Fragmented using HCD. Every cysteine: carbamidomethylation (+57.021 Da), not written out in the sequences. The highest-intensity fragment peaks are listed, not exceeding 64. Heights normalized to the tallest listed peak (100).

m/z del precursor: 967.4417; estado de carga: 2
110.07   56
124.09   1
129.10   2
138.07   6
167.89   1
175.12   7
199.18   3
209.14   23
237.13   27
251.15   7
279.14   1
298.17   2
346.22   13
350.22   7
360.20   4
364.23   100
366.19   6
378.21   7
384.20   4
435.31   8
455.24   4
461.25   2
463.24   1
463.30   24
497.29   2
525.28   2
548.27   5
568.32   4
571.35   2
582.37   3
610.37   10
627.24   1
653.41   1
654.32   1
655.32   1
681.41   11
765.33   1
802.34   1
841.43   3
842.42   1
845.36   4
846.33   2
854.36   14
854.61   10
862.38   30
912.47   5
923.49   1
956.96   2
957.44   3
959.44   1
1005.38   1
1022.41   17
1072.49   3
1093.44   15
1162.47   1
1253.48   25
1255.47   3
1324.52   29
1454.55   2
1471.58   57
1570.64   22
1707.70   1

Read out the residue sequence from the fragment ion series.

Precursor (2+) at m/z 967.4417: neutral mass 1932.869 Da.

With water plus a proton (19.018) as the starting point, the y ladder from the C-terminus reads:
y1 175.12: +156.10 = R
y(n) 360.20: +185.08 = a gap that fits A + N, or G + Q (order open)
y(n) 461.25: +101.05 = T
y(n) 548.27: +87.02 = S
y(n) 765.33: +217.06 = a gap that fits C(+57.02) + G (order open)
y(n) 862.38: +97.05 = P
y(n) 1022.41: +160.03 = C(+57.02)
y(n) 1093.44: +71.03 = A
y(n) 1253.48: +160.04 = C(+57.02)
y(n) 1324.52: +71.04 = A
y(n) 1471.58: +147.06 = F
y(n) 1570.64: +99.06 = V
y(n) 1707.70: +137.06 = H
Taking the last y ion from MH+ leaves 226.18 = a gap consistent with L/I + L/I

For the b series, read from the N-terminus and start from a proton (1.007):
b(n) 364.23: +363.22 = unidentified residues
b(n) 463.30: +99.07 = V
b(n) 610.37: +147.07 = F
b(n) 681.41: +71.04 = A
b(n) 841.43: +160.02 = C(+57.02)
b(n) 912.47: +71.04 = A
b(n) 1072.49: +160.02 = C(+57.02)

What the steps support is (226.18 Da)HVFACACP(217.06 Da)ST(185.08 Da)R; they leave the rest open.

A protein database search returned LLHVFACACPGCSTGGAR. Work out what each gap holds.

The gap of 226.18 is LL, calculated 226.168.
The gap of 217.06 is GC(cam), calculated 217.052.
The gap of 185.08 is GGA, calculated 185.080.
The peptide's calculated mass is 1932.876 Da.

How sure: very strong
Identified fragments:
mz,ion
110.07,Imm-H
175.12,y(1)
199.18,a(2)
209.14,internal HV-CO
237.13,internal HV
251.15,internal LH
346.22,b(3)-H2O
350.22,internal LHV
360.20,y(4)
364.23,b(3)
384.20,internal HVF
435.31,a(4)
455.24,internal HVFA
461.25,y(5)
463.30,b(4)
497.29,internal LHVF
548.27,y(6)
610.37,b(5)
627.24,y(12)++
653.41,a(6)
681.41,b(6)
765.33,y(8)
841.43,b(7)
845.36,y(9)-NH3
854.36,y(16)++
862.38,y(9)
912.47,b(8)
1005.38,y(10)-NH3
1022.41,y(10)
1072.49,b(9)
1093.44,y(11)
1253.48,y(12)
1324.52,y(13)
1454.55,y(14)-NH3
1471.58,y(14)
1570.64,y(15)
1707.70,y(16)